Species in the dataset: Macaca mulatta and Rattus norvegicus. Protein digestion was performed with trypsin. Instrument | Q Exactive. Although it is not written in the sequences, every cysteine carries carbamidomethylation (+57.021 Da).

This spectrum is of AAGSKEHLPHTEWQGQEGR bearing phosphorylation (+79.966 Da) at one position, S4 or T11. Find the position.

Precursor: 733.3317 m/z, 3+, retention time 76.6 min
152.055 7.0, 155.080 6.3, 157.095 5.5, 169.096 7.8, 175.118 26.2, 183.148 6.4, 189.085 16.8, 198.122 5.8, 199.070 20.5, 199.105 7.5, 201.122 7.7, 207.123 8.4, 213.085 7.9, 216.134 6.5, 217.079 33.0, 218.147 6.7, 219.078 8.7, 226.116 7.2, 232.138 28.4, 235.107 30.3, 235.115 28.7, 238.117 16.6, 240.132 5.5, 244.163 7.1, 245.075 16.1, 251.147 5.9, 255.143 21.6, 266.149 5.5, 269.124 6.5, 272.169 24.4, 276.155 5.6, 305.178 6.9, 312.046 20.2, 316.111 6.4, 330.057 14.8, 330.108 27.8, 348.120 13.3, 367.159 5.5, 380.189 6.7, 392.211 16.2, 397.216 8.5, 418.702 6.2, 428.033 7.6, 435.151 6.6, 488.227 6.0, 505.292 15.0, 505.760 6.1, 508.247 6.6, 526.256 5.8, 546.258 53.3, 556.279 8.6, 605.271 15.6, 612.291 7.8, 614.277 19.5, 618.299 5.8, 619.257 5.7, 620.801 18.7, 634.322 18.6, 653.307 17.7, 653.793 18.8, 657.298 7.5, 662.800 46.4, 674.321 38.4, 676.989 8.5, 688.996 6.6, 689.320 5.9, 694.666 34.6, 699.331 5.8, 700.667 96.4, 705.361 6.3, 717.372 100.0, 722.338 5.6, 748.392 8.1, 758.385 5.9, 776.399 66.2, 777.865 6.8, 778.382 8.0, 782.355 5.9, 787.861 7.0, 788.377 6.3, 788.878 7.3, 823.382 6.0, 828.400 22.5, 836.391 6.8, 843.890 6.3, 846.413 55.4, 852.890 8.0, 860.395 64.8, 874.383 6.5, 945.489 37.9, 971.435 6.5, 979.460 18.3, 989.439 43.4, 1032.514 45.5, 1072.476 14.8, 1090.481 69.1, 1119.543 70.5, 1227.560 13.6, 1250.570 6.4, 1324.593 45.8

Modification at S4 explains y11 2+ at 662.800, y9 at 1090.481 and y11 at 1324.593; modification at T11 does not. Modification site S4, peptide AAGS[+79.9663]KEHLPHTEWQGQEGR.

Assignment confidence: 99%
Peak labels: y1 +R = 175.12 | y2 +G = 232.14 | y5 +GQE = 546.26 | y6 +Q = 674.32 | y7 +W = 860.40 | y8 +E = 989.44 | y9 +T = 1090.48 | y10 +H = 1227.56 | y10 2+ = 614.28 | y11 +P = 1324.59 | y11 2+ = 662.80 | y13 2+ +HL = 787.86 | b8 = 874.38 | b9 +P = 971.44 | b11 2+ +HT = 605.27 | y6-NH3 = 657.30 | y9-H2O = 1072.48 | y11-H2O 2+ = 653.79 | y14-NH3 2+ = 843.89 | y17-H3PO4 2+ = 979.46 | b4-H3PO4 = 269.12 | b5-H3PO4 = 397.22 | b6-H3PO4 = 526.26 | b8-H3PO4 = 776.40 | b10-H3PO4 2+ = 505.76 | b11-H3PO4 2+ = 556.28 | b12-H3PO4 2+ = 620.80 | b14-H3PO4 2+ = 777.87 | prec-H3PO4 3+ = 700.67 | internal-PH-CO = 207.12 | internal-PH = 235.12 | internal-HL = 251.15 | internal-EHL = 380.19